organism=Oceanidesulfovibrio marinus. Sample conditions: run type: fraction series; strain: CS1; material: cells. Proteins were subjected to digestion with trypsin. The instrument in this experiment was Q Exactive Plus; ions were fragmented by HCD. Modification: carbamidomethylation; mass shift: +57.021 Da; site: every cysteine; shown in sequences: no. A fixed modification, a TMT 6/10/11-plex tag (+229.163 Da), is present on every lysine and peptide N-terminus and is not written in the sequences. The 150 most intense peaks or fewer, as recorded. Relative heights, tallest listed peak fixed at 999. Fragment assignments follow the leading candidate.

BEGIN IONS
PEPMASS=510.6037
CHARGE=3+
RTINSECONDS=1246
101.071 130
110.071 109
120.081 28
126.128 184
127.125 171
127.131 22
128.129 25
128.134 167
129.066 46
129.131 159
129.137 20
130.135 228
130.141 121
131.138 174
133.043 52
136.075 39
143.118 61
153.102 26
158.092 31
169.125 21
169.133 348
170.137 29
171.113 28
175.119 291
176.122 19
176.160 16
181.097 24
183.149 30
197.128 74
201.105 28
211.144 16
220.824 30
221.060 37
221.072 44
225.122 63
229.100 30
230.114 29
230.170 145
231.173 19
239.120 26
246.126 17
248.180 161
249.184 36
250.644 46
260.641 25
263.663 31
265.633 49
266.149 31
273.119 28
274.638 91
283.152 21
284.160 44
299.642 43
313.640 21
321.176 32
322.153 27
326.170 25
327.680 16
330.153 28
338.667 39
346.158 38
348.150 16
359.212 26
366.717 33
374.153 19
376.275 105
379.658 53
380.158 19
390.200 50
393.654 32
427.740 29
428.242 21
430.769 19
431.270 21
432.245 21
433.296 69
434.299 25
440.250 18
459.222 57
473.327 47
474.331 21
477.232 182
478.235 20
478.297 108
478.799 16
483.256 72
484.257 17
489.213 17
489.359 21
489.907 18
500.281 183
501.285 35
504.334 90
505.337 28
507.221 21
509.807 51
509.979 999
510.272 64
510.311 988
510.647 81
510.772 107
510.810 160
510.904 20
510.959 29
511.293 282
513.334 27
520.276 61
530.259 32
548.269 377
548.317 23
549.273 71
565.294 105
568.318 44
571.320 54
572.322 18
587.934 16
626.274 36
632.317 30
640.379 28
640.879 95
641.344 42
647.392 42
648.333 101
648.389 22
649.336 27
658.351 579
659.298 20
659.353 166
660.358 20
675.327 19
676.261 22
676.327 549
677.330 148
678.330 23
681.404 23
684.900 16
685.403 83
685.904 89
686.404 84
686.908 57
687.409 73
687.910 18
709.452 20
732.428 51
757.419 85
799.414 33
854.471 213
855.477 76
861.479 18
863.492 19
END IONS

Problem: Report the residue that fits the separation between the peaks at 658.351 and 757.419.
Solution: A residue mass of 99.068, that of valine (V), matches the observed gap of 99.068.

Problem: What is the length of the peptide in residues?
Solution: 12 residues.

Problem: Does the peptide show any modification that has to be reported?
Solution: No reportable modification.

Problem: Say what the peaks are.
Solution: 175.119 is y1, 500.281 is y4, 250.644 is y4++, 571.320 is y5, 658.351 is y6, 757.419 is y7, 854.471 is y8, 427.740 is y8++, 390.200 is b1, 477.232 is b2, 548.269 is b3, 676.327 is b4, 158.092 is y1-NH3, 273.119 is y2-NH3, 483.256 is y4-NH3, 459.222 is b2-H2O, 530.259 is b3-H2O, 659.298 is b4-NH3, 520.276 is a3, 648.333 is a4, 169.133 is internal PV-CO, 183.149 is internal PL-CO, 197.128 is internal PV, 211.144 is internal PL, 266.149 is internal PVS-H2O, 284.160 is internal PVS, 326.170 is internal PLD, 101.071 is immonium Q, 133.043 is immonium C(cam), 230.170 is cleaved tag, 126.128 is reporter ion, 127.125 is reporter ion, 127.131 is reporter ion, 128.129 is reporter ion, 128.134 is reporter ion, 129.131 is reporter ion, 129.137 is reporter ion, 130.135 is reporter ion, 130.141 is reporter ion, 131.138 is reporter ion, 170.137 is internal PV-CO M+1, 176.122 is y1 M+1, 231.173 is cleaved tag M+1, 428.242 is y8++ M+1, 478.235 is b2 M+1, 484.257 is y4-NH3 M+1, 501.285 is y4 M+1, 549.273 is b3 M+1, 572.322 is y5 M+1, 649.336 is a4 M+1, 659.353 is y6 M+1, 660.358 is y6 M+2, 677.330 is b4 M+1, 678.330 is b4 M+2, 855.477 is y8 M+1

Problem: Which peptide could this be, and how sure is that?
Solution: CSAQPVSAPLDR
Confidence in the match: 99%
Probably co-isolated: EPGQASPMAGK/3 at m/z 510.95, with 376.275 is y1, 433.296 is y2, 504.334 is y3, 641.344 is b4, 732.428 is y5, 799.414 is b6